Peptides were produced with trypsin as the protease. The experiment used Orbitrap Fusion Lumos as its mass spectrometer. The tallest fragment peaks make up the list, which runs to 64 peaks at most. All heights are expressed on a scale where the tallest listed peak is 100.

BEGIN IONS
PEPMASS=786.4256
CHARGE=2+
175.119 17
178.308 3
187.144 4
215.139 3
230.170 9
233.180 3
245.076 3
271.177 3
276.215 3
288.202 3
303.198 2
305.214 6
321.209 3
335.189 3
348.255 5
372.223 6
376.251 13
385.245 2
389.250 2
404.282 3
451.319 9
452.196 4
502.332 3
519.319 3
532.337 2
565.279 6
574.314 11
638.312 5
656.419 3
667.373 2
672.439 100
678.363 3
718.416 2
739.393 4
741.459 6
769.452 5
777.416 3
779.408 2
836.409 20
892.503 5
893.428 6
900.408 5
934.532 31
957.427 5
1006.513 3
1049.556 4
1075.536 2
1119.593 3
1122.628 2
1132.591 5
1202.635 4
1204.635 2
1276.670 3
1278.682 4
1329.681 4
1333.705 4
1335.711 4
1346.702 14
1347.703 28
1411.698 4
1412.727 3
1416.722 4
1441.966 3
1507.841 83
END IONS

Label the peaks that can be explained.
175.119 y1, 288.202 y2, 389.250 y3, 502.332 y4, 672.439 y6, 934.532 y8, 1049.556 y9, 376.251 b1, 638.312 b3, 900.408 b5, 957.427 b6, 271.177 y2-NH3, 372.223 y3-NH3, 769.452 y7-H2O, 1132.591 y10-CH4SO, 574.314 b3-CH4SO, 836.409 b5-CH4SO, 893.428 b6-CH4SO, 1006.513 b7-CH4SO, 1119.593 b8-CH4SO, 348.255 a1, 777.416 precursor-H2O++, 187.144 int LT-CO, 215.139 int LT, 385.245 int GILT, 305.214 intact tag

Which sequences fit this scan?
(+304.21)-AM(+15.99)DFN(+0.98)GILTIR, probability 98%

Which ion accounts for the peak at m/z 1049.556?
m/z 1049.556 corresponds to y9, i.e. the last 9 residues (DFNGILTIR), charge 1+.

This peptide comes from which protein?
Basement membrane-specific heparan sulfate proteoglycan core protein (Hspg2, Q05793), residues 1817 to 1827.

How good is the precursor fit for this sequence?
The error is +1.1 ppm relative to the theoretical m/z of 786.4248.

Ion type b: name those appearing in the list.
b1, b3, b5 and b6.